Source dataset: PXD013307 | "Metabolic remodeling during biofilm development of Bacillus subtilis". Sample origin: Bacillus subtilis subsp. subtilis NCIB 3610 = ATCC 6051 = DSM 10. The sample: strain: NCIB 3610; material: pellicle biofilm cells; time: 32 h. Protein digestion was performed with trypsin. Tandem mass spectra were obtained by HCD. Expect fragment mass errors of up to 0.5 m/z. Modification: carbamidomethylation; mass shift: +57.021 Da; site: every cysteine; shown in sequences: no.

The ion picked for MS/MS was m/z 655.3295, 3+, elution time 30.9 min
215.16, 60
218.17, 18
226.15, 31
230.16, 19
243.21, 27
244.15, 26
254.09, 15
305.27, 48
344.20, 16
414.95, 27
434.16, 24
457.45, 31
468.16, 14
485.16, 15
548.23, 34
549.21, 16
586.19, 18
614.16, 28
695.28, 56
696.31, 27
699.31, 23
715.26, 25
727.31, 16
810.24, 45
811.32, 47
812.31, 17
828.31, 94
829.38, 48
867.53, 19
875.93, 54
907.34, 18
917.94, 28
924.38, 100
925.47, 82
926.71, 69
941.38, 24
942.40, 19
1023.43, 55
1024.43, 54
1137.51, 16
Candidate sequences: {"ITGANKNEIVNDFNESAK": "99%"}
Chemical formula: C83H134N24O31
Calculated monoisotopic mass: 1962.9647 Da
Precursor error: +1.0 ppm
Intensity explained: 55%
Bond coverage: 12 of 17
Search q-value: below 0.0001
Protein: Uncharacterized lipoprotein YcdA (ycdA, O34538)
Location: 197-214
Taxon: Bacillus subtilis
Residues the ladder does not order: I1-T2, G3-A4, N5-N7, A17-K18
Fragment annotation: 218.17 = y2+, 305.27 = y3+, 434.16 = y4+, 548.23 = y5+, 695.28 = y6+, 810.24 = y7+, 924.38 = y8+, 1023.43 = y9+, 811.32 = y14++, 215.16 = b2+, 699.31 = b7+, 828.31 = b8+, 414.95 = b8++, 941.38 = b9+, 907.34 = y8-NH3+, 254.09 = b3-H2O+, 549.21 = y5+ iso1, 696.31 = y6+ iso1, 829.38 = b8+ iso1